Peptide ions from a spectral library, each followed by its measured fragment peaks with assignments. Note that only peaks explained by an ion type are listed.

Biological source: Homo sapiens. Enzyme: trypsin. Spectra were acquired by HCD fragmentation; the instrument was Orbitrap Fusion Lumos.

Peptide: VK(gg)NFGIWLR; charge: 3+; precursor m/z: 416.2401
120.080:62% = Imm-F
158.091:6% = y1-NH3
159.090:24% = Imm-W
175.118:34% = y1
229.130:22% = y3-NH3(2+)
271.174:10% = y2-NH3
288.202:22% = y2
319.140:7% = internal-NFG
357.186:7% = internal-K(gg)N
456.256:7% = b3
457.259:8% = y3-NH3
474.280:100% = y3
587.364:18% = y4
644.386:20% = y5
660.348:13% = b5
Chance of being right: 99%